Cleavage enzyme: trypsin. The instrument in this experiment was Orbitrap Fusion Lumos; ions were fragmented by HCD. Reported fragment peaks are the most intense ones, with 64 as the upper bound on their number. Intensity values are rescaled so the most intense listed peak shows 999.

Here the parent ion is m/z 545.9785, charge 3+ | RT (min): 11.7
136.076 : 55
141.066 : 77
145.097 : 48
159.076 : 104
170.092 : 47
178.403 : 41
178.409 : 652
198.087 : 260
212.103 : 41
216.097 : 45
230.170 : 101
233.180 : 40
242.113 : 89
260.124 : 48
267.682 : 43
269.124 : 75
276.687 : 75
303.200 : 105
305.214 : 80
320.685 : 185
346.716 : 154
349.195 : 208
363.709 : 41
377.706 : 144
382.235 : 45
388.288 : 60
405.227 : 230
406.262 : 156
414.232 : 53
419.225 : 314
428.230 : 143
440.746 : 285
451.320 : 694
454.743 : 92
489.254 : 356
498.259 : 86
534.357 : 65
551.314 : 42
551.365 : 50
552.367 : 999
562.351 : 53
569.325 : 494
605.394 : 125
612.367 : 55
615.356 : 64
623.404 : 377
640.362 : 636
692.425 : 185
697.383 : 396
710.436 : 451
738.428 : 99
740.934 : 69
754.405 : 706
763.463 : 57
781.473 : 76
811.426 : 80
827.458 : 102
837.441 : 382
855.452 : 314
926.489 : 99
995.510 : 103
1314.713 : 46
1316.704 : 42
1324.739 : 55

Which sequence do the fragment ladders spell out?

Neutral precursor mass: 1634.914 Da, from m/z 545.9785 at charge 3+.

y ions read from the C-terminal end; the starting point is water plus a proton (19.018):
y1 451.320: +432.302 = K(+304.21)
y2 552.367: +101.047 = T
y3 623.404: +71.037 = A
y4 710.436: +87.032 = S
y5 781.473: +71.037 = A
Last y ion to whole peptide (MH+): 854.45 = an unassigned stretch

For the b series, read from the N-terminus and start from a proton (1.007):
b1 406.262: +405.255 = T with the terminal +304.21
b2 569.325: +163.063 = Y
b3 640.362: +71.037 = A
b4 697.383: +57.021 = G
b5 754.405: +57.022 = G
b6 855.452: +101.047 = T
b7 926.489: +71.037 = A

[TMTpro]-TYAGGTASATK[TMTpro] matches; calculated mass 1634.912 Da.

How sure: secure, 99%
Fragment annotation:
mz,ion
451.32,y1
552.37,y2
276.69,y2^2
623.40,y3
710.44,y4
781.47,y5
406.26,b1
569.33,b2
640.36,b3
697.38,b4
754.41,b5
855.45,b6
926.49,b7
534.36,y2-18
267.68,y2-18^2
605.39,y3-18
303.20,y3-18^2
692.43,y4-18
346.72,y4-18^2
763.46,y5-18
382.24,y5-18^2
551.31,b2-18
837.44,b6-18
995.51,b8-18
612.37,a3
827.46,a6
141.07,internal GT-18
159.08,internal GT
198.09,internal GGT-18
216.10,internal GGT
242.11,internal TAS-18
260.12,internal TAS
136.08,immonium Y
305.21,tag ion